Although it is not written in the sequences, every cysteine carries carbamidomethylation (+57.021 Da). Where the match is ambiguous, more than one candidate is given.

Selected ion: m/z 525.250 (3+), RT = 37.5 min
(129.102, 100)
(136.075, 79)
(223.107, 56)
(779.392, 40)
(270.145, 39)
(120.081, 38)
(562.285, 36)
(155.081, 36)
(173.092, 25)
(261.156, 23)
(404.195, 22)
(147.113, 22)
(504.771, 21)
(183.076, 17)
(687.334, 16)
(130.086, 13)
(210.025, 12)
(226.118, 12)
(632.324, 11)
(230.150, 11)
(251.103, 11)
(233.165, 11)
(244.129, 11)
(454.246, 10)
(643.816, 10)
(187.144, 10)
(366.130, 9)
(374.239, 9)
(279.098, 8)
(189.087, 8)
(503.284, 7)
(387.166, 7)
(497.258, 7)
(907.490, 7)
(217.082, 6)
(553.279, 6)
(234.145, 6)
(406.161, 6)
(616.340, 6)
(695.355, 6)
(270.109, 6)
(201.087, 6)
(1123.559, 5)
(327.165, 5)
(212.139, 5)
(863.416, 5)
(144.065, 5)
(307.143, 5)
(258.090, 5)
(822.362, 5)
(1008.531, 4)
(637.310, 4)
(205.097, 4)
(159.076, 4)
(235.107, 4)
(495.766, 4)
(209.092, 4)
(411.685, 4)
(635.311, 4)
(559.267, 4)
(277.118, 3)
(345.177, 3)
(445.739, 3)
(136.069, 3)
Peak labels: immonium F (120.081) | y1-H2O (129.102) | y1-NH3 (130.086) | immonium Y (136.075) | y1 (147.113) | internal AS (159.076) | a2 (173.092) | b2-H2O (183.076) | internal DT-CO (189.087) | b2 (201.087) | internal TK-H2O (212.139) | internal DT (217.082) | internal SY-CO (223.107) | internal TK (230.150) | y2-NH3 (244.129) | internal SY (251.103) | y2 (261.156) | b3-H2O (270.109) | internal FE (277.118) | internal YD (279.098) | internal DTK-H2O (327.165) | internal DTK (345.177) | internal SYD (366.130) | y3 (374.239) | internal FEE (406.161) | y7-NH3²⁺ (445.739) | y7²⁺ (454.246) | y8-H2O²⁺ (495.766) | y4 (503.284) | y8²⁺ (504.771) | y9-H2O²⁺ (553.279) | y9²⁺ (562.285) | y5 (632.324) | y10²⁺ (643.816) | y11²⁺ (687.334) | y6 (779.392) | y7 (907.490) | y8 (1008.531) | y9 (1123.559)
Putative IDs:
* EASYDTKFEEINK (confidence 0.99)
PTMs: none
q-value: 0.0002
Measured neutral mass: 1572.728 Da
Termini: one end was not made by the enzyme

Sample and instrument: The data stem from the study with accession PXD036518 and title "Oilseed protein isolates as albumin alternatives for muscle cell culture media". Sample details: organism: Glycine max; material: soybean protein isolate; extract: alkaline extraction, acid precipitation, soluble at pH 7.2, ultrafiltration 3 kDa. Peptides were produced with trypsin as the protease. Instrument and fragmentation method: Orbitrap Exploris 480, HCD.